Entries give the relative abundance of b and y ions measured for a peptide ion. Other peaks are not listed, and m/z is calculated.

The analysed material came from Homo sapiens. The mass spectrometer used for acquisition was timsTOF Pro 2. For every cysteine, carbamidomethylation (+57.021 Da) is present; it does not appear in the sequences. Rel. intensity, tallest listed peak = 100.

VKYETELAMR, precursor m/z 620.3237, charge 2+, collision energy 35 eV
(228.171,8%) (b2)
(306.159,1%) (y2)
(377.197,5%) (y3)
(391.234,6%) (b3)
(490.281,7%) (y4)
(520.277,7%) (b4)
(619.323,13%) (y5)
(621.324,13%) (b5)
(720.371,26%) (y6)
(750.367,4%) (b6)
(849.413,48%) (y7)
(863.451,3%) (b7)
(934.488,4%) (b8)
(1012.477,100%) (y8)
(1065.529,2%) (b9)
(1140.572,5%) (y9)

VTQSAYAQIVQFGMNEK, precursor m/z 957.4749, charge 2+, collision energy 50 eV
(329.182,55%) (b3)
(390.198,70%) (y3)
(416.214,69%) (b4)
(487.251,33%) (b5)
(521.239,51%) (y4)
(578.260,55%) (y5)
(650.314,54%) (b6)
(721.352,41%) (b7)
(725.329,51%) (y6)
(849.410,41%) (b8)
(853.387,100%) (y7)
(952.456,41%) (y8)
(962.494,6%) (b9)
(1061.563,42%) (b10)
(1065.540,36%) (y9)
(1189.621,43%) (b11)
(1193.598,74%) (y10)
(1264.635,37%) (y11)
(1427.699,34%) (y12)
(1498.736,12%) (y13)
(1585.768,24%) (y14)

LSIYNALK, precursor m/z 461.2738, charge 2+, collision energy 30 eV
(260.197,6%) (y2)
(331.234,8%) (y3)
(445.277,29%) (y4)
(477.271,6%) (b4)
(591.314,9%) (b5)
(608.340,30%) (y5)
(662.351,12%) (b6)
(721.424,46%) (y6)
(808.456,100%) (y7)

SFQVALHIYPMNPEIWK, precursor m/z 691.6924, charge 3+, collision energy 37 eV
(235.108,76%) (b2)
(333.192,84%) (y2)
(363.166,81%) (b3)
(446.276,48%) (y3)
(575.319,41%) (y4)
(589.289,100%) (y9^2+)
(672.372,44%) (y5)
(714.361,86%) (y11^2+)
(783.415,49%) (b7)
(786.414,38%) (y6)
(919.985,77%) (y15^2+)
(1014.508,68%) (y8)

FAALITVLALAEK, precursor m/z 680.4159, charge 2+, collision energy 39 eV
(219.113,90%) (b2)
(276.155,38%) (y2)
(290.150,58%) (b3)
(347.193,100%) (y3)
(403.234,83%) (b4)
(460.277,64%) (y4)
(531.314,57%) (y5)
(617.366,41%) (b6)
(644.398,90%) (y6)
(743.466,49%) (y7)
(844.514,100%) (y8)
(957.598,72%) (y9)
(1070.682,80%) (y10)
(1141.719,34%) (y11)
(1212.756,29%) (y12)

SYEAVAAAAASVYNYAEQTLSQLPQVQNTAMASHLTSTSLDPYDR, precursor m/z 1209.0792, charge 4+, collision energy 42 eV
(550.251,61%) (b5)
(550.262,60%) (y4)
(621.288,73%) (b6)
(692.325,31%) (b7)
(763.362,83%) (b8)
(834.399,38%) (b9)
(905.436,36%) (b10)
(990.460,43%) (y18^2+)
(992.468,40%) (b11)
(1054.489,48%) (y19^2+)
(1091.537,40%) (b12)
(1216.579,100%) (y22^2+)
(1254.600,32%) (b13)
(1273.121,51%) (y23^2+)
(1337.151,35%) (y24^2+)
(1380.667,30%) (y25^2+)
(1616.283,27%) (y29^2+)

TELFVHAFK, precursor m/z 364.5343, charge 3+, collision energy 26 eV
(251.642,88%) (y4^2+)
(294.181,45%) (y2)
(365.218,48%) (y3)
(473.245,79%) (b8^2+)
(502.277,100%) (y4)
(601.346,73%) (y5)
(727.377,6%) (b6)
(748.414,77%) (y6)

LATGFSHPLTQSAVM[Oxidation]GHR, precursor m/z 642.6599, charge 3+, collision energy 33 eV
(516.235,66%) (y4)
(615.303,31%) (y5)
(686.340,47%) (y6)
(773.372,27%) (y7)
(811.410,26%) (b8)
(820.902,69%) (y15^2+)
(871.426,77%) (y16^2+)
(906.944,100%) (y17^2+)
(1212.615,28%) (y11)
(1436.706,29%) (y13)

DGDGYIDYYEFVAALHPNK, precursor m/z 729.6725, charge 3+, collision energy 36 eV
(288.083,34%) (b3)
(340.198,33%) (y6^2+)
(345.104,36%) (b4)
(358.208,24%) (y3)
(495.267,33%) (y4)
(498.785,26%) (y9^2+)
(508.167,43%) (b5)
(563.306,56%) (y10^2+)
(608.352,22%) (y5)
(621.251,18%) (b6)
(644.838,32%) (y11^2+)
(679.389,100%) (y6)
(726.370,25%) (y12^2+)
(736.278,23%) (b7)
(750.426,56%) (y7)
(783.883,32%) (y13^2+)
(840.425,61%) (y14^2+)
(849.494,24%) (y8)
(899.342,16%) (b8)
(921.957,29%) (y15^2+)
(950.467,18%) (y16^2+)
(996.562,33%) (y9)
(1007.981,28%) (y17^2+)
(1036.492,32%) (y18^2+)
(1062.405,8%) (b9)
(1125.605,20%) (y10)
(1191.448,17%) (b10)
(1288.668,27%) (y11)
(1566.759,19%) (y13)

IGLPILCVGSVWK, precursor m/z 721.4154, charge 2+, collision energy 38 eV
(284.197,58%) (b3)
(381.250,55%) (b4)
(432.261,27%) (y3)
(494.334,30%) (b5)
(519.293,31%) (y4)
(576.314,49%) (y5)
(607.418,30%) (b6)
(675.382,57%) (y6)
(767.448,28%) (b7)
(835.413,95%) (y7)
(866.517,25%) (b8)
(948.497,93%) (y8)
(1061.581,49%) (y9)
(1158.634,100%) (y10)
(1328.740,8%) (y12)